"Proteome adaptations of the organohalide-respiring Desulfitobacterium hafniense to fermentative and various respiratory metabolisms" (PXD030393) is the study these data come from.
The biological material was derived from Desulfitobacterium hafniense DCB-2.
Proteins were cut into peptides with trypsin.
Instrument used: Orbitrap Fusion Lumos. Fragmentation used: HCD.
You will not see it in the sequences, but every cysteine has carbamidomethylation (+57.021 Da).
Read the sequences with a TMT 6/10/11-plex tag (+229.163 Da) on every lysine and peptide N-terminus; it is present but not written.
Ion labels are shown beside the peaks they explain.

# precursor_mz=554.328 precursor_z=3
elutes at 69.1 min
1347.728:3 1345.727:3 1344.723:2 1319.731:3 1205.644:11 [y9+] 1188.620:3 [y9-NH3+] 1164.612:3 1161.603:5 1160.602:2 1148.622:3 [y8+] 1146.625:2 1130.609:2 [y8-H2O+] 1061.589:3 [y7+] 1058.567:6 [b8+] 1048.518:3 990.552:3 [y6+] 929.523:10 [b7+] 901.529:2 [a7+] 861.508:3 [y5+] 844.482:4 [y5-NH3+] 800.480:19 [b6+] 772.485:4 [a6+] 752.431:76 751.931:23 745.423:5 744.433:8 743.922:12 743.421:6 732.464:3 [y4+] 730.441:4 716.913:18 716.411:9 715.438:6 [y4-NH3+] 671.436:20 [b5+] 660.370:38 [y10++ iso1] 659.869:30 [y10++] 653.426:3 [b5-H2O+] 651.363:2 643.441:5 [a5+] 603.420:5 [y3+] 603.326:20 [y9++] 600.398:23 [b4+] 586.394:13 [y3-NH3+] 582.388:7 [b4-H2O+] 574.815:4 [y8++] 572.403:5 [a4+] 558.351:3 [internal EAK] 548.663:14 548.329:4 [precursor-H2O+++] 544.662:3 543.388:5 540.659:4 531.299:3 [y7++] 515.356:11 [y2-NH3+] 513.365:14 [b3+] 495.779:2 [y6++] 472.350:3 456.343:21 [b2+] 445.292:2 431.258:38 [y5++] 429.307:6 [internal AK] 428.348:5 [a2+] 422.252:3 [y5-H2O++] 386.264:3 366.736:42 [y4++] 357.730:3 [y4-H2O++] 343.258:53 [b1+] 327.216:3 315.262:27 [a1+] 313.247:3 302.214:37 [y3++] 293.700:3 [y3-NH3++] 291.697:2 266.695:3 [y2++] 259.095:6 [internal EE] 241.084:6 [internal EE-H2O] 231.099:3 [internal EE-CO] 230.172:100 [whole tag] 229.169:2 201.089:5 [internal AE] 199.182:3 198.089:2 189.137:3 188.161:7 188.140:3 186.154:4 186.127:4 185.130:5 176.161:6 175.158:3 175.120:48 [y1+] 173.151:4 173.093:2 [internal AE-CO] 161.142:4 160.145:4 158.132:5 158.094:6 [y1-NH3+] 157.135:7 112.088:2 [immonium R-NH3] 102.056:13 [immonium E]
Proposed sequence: LIGSAEEEAKR
Chance of being right: 99%
PTMs: only the fixed ones | Formula: C66[13C]8H127N17[15N]2O23 | Backbone bonds with an ion: 10 of 10 | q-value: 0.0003 | From protein: Ribonuclease Y (rny, Q24W62) | Organism: Desulfitobacterium hafniense | Residues whose order the peaks leave open: none